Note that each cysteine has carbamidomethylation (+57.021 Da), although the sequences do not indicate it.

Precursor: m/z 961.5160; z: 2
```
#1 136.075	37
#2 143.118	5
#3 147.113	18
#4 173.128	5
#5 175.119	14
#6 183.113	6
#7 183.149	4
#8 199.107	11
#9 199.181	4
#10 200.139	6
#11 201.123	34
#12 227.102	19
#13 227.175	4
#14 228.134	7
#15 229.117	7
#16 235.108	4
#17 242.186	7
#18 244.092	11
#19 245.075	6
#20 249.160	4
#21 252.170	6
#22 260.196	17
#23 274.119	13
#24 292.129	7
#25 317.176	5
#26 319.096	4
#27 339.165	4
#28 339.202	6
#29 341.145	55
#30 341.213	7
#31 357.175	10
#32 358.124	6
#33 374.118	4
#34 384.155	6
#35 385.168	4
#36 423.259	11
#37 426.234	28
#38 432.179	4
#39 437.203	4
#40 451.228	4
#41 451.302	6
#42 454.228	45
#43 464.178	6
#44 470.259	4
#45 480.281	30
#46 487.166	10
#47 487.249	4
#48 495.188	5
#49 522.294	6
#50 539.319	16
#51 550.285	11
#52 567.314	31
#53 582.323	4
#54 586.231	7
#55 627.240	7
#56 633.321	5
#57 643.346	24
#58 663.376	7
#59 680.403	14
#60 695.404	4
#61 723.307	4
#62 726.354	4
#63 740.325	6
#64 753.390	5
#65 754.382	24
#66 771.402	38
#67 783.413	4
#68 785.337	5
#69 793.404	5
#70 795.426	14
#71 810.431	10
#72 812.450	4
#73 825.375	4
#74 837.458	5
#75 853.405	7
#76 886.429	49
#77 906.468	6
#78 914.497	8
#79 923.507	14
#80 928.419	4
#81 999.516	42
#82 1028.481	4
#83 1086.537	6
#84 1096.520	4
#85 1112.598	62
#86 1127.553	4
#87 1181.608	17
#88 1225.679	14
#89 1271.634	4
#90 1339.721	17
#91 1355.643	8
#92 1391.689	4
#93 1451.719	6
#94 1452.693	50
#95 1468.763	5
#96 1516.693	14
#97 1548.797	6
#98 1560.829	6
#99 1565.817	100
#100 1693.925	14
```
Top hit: DLKPENILIDQYGYLK
Conf.: firm
Elemental formula: C89H140N20O27; Calculated mass: 1921.0197 Da; Precursor error: -1.2 ppm; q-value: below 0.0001; Observed mass: 1921.017 Da; Order not shown by the fragments: D1-L2
Peak labels: 136.08 -> imm Y | 147.11 -> y1+ | 199.11 -> internal-PE-CO | 199.18 -> internal-IL-CO | 200.14 -> internal-NI-CO | 201.12 -> a2+ | 227.10 -> internal-PE | 227.18 -> internal-IL | 228.13 -> internal-NI | 229.12 -> b2+ | 242.19 -> y2-H2O+ | 244.09 -> internal-EN | 260.20 -> y2+ | 292.13 -> internal-QY | 339.17 -> internal-ENI-H2O | 339.20 -> b3-H2O+ | 341.15 -> internal-PEN | 357.18 -> internal-ENI | 384.16 -> internal-YGY | 423.26 -> y3+ | 454.23 -> internal-PENI | 464.18 -> internal-DQYG | 470.26 -> internal-ENIL | 480.28 -> y4+ | 567.31 -> b10-H2O++ | 643.35 -> y5+ | 754.38 -> y6-NH3+ | 771.40 -> y6+ | 783.41 -> y13++ | 793.40 -> b7-NH3+ | 810.43 -> b7+ | 886.43 -> y7+ | 999.52 -> y8+ | 1112.60 -> y9+ | 1225.68 -> y10+ | 1339.72 -> y11+ | 1468.76 -> y12+ | 1548.80 -> y13-NH3+ | 1565.82 -> y13+ | 1693.93 -> y14+

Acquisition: The specimen is from Schistosoma mansoni. Sample details: material: male posterior third (back end); time: adult, 45 days after mouse infection; sex: male. Enzyme: trypsin.